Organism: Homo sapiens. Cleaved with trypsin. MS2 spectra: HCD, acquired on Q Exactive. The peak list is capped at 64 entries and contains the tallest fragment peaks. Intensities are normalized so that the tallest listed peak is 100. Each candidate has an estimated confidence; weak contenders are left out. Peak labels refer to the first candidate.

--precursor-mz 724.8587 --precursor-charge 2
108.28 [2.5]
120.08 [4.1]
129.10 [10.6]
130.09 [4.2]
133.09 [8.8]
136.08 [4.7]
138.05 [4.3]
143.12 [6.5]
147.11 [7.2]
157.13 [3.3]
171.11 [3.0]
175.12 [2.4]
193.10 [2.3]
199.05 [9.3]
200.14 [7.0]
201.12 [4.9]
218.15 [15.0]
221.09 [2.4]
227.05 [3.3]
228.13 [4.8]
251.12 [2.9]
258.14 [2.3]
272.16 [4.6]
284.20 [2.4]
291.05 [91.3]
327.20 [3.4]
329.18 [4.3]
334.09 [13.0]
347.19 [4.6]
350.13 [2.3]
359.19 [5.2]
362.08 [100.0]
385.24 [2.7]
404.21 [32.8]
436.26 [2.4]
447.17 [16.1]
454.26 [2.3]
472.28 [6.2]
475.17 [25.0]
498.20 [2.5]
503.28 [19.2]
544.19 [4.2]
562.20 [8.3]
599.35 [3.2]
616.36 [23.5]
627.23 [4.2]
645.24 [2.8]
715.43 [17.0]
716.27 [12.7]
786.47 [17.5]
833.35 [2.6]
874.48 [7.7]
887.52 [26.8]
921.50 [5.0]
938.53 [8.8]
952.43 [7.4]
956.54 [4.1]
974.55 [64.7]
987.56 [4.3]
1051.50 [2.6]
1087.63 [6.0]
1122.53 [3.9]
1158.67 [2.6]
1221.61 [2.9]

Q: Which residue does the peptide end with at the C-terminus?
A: K, that is, lysine.

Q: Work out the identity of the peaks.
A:
147.11: y1
218.15: y2
347.19: y3
404.21: y4
503.28: y5
616.36: y6
715.43: y7
786.47: y8
887.52: y9
974.55: y10
1087.63: y11
1158.67: y12
291.05: b2
362.08: b3
475.17: b4
562.20: b5
833.35: b8
129.10: y1-H2O
130.09: y1-NH3
200.14: y2-H2O
201.12: y2-NH3
329.18: y3-H2O
956.54: y10-H2O
227.05: b2-CH4SO
498.20: b5-CH4SO
544.19: b5-H2O
645.24: b6-H2O
716.27: b7-H2O
334.09: a3
447.17: a4
143.12: internal AV-CO
171.11: internal AV
272.16: internal ALS
284.20: internal AVL
359.19: internal STAV
385.24: internal TAVL

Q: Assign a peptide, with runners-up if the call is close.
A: C(+39.99)M(+15.99)ALSTAVLVGEAK (90%)

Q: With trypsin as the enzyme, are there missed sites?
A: No site was missed.

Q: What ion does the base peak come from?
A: m/z 362.08 is assigned as b3, that is, the first 3 residues (CMA), charge 1+.

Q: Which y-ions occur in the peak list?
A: y1, y2, y3, y4, y5, y6, y7, y8, y9, y10, y11 and y12.

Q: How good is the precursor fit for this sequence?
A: Theoretical m/z = 724.8598, thus error = -1.5 ppm.